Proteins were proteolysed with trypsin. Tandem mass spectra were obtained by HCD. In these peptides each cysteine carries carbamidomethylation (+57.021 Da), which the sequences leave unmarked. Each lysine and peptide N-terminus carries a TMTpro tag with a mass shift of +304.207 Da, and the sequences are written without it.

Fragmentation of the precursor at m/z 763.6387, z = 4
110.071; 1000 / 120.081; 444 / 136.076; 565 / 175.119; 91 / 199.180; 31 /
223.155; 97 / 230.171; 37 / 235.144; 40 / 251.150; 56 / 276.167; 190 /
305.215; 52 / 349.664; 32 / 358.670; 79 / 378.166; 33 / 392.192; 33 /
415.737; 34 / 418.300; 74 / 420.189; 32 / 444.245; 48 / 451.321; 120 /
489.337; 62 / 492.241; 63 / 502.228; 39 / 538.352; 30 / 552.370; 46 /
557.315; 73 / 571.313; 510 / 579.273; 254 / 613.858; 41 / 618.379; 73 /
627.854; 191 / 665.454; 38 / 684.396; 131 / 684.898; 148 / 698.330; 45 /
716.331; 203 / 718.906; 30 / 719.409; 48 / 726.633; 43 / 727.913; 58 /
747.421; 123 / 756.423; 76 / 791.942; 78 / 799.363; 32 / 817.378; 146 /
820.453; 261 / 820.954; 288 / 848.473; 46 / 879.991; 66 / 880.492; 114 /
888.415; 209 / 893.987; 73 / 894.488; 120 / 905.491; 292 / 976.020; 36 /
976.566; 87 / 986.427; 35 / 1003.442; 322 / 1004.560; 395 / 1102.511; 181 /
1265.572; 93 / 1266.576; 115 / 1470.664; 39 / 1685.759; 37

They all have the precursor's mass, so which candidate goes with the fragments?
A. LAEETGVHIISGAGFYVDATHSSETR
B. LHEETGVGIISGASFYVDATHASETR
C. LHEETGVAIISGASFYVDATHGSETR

A (LAEETGVHIISGAGFYVDATHSSETR).

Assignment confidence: secure
Peak labels:
175.119  y1
276.167  y2
492.241  y4
579.273  y5
716.331  y6
358.670  y6 2+
817.378  y7
888.415  y8
1003.442  y9
502.228  y9 2+
1102.511  y10
1265.572  y11
799.363  y15 2+
418.300  b1
489.337  b2
618.379  b3
747.421  b4
848.473  b5
905.491  b6
1004.560  b7
571.313  b8 2+
627.854  b9 2+
684.396  b10 2+
727.913  b11 2+
756.423  b12 2+
791.942  b13 2+
820.453  b14 2+
893.987  b15 2+
349.664  y6-H2O 2+
986.427  y9-NH3
718.906  b11-H2O 2+
976.566  a7
223.155  int(HI-CO)
251.150  int(HI)
378.166  int(YVD)
110.071  H immonium
120.081  F immonium
136.076  Y immonium
305.215  cleaved tag
684.898  b10 2+ isotope
719.409  b11-H2O 2+ isotope
820.954  b14 2+ isotope
894.488  b15 2+ isotope
1266.576  y11 isotope